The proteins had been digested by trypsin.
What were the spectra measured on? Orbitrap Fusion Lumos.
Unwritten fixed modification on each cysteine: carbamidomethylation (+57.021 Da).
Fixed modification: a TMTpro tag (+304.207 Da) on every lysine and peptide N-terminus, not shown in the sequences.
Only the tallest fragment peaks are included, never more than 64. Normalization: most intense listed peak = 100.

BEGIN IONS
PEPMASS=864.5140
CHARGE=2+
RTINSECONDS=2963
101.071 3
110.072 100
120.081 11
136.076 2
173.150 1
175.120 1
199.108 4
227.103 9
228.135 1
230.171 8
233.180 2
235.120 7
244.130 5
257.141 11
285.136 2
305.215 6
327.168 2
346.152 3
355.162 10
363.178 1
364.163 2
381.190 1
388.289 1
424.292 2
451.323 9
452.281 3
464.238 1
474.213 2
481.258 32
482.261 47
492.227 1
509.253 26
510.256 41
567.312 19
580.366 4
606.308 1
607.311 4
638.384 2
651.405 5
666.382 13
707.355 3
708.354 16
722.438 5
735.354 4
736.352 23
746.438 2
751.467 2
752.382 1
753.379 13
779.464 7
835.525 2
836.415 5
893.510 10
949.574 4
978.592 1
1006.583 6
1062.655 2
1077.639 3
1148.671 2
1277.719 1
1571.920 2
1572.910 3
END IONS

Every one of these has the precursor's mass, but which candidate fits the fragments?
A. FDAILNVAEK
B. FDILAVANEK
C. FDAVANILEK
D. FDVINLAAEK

The answer is D. b and y ions with a match: 8 for A, 6 for B, 6 for C and 16 for D.

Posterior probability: 99%
Fragment assignments: 120.081 -> imm F; 305.215 -> cleaved tag; 424.292 -> a(1); 451.323 -> y(1); 452.281 -> b(1); 567.312 -> b(2); 580.366 -> y(2); 638.384 -> a(3); 651.405 -> y(3); 666.382 -> b(3); 722.438 -> y(4); 751.467 -> a(4); 779.464 -> b(4); 835.525 -> y(5); 893.510 -> b(5); 949.574 -> y(6); 1006.583 -> b(6); 1062.655 -> y(7); 1077.639 -> b(7); 1148.671 -> b(8); 1277.719 -> b(9)